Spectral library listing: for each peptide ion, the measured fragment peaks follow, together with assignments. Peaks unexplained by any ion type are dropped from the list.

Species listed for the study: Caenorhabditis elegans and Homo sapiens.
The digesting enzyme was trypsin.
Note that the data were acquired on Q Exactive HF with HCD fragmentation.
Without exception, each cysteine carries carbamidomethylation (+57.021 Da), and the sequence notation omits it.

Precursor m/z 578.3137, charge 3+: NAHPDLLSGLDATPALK
428.287 -> I=100 "y4"
715.400 -> I=71 "y7"
323.146 -> I=62 "b3"
648.311 -> I=60 "b6"
143.118 -> I=32 "GL-CO internal"
316.151 -> I=32 "b6-NH3++"
169.097 -> I=30 "PA internal"
201.124 -> I=29 "LS internal"
600.376 -> I=28 "y6"
260.198 -> I=25 "y2"
147.113 -> I=25 "y1"
905.451 -> I=25 "b9"
535.228 -> I=25 "b5"
529.334 -> I=24 "y5"
282.181 -> I=22 "PAL internal"
305.136 -> I=20 "b3-H2O"
620.317 -> I=17 "a6"
761.397 -> I=17 "b7"
171.113 -> I=17 "GL internal"
129.102 -> I=17 "y1-H2O"
127.050 -> I=17 "SG-H2O internal"
145.061 -> I=16 "SG internal"
887.440 -> I=16 "b9-H2O"
173.128 -> I=15 "LS-CO internal"
130.086 -> I=13 "y1-NH3"
229.118 -> I=13 "DL internal"
Probability correct: 99%

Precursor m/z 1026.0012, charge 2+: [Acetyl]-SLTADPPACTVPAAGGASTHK
761.378 -> I=100 "y16++"
896.459 -> I=49 "y10"
1521.755 -> I=29 "y16"
326.172 -> I=23 "b3-H2O"
225.123 -> I=16 "b2-H2O"
397.209 -> I=16 "b4-H2O"
344.182 -> I=14 "b3"
288.119 -> I=14 "TAD internal"
1424.697 -> I=14 "y15"
626.299 -> I=11 "PPACTV internal"
266.150 -> I=10 "PPA internal"
243.133 -> I=9 "b2"
752.372 -> I=9 "y16-H2O++"
512.236 -> I=8 "b5-H2O"
657.333 -> I=8 "y7"
1096.567 -> I=7 "y12"
284.171 -> I=7 "y2"
426.180 -> I=7 "PPAC internal"
1256.606 -> I=7 "y13"
401.206 -> I=7 "LTAD internal"
995.529 -> I=6 "y11"
527.231 -> I=6 "PPACT internal"
878.449 -> I=5 "y10-H2O"
728.374 -> I=5 "y8"
1327.649 -> I=5 "y14"
472.257 -> I=4 "y4"
712.849 -> I=4 "y15++"
1503.714 -> I=4 "y16-H2O"
Probability correct: 99%

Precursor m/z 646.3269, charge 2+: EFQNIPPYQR
660.347 -> I=100 "y5"
101.071 -> I=28 "immonium Q"
387.165 -> I=19 "b3-H2O"
120.081 -> I=18 "immonium F"
175.119 -> I=18 "y1"
136.076 -> I=17 "immonium Y"
243.109 -> I=15 "QN internal"
259.108 -> I=14 "b2-H2O"
887.474 -> I=14 "y7"
643.323 -> I=12 "y5-NH3"
249.123 -> I=11 "a2"
563.293 -> I=11 "y4"
102.055 -> I=10 "a1"
773.434 -> I=8 "y6"
405.177 -> I=6 "b3"
330.676 -> I=6 "y5++"
276.135 -> I=6 "FQ internal"
228.134 -> I=6 "NI internal"
Probability correct: 99%

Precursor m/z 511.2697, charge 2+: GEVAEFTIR
86.097 -> I=100 "immonium L/I"
120.081 -> I=77 "immonium F"
72.081 -> I=67 "immonium V"
187.071 -> I=51 "b2"
736.400 -> I=40 "y6"
159.076 -> I=36 "a2"
175.119 -> I=24 "y1"
665.362 -> I=22 "y5"
536.320 -> I=19 "y4"
102.055 -> I=19 "immonium E"
171.113 -> I=14 "VA internal"
835.471 -> I=13 "y7"
143.118 -> I=12 "VA-CO internal"
286.140 -> I=11 "b3"
84.045 -> I=11 "immonium E-H2O"
201.088 -> I=8 "AE internal"
Probability correct: 99%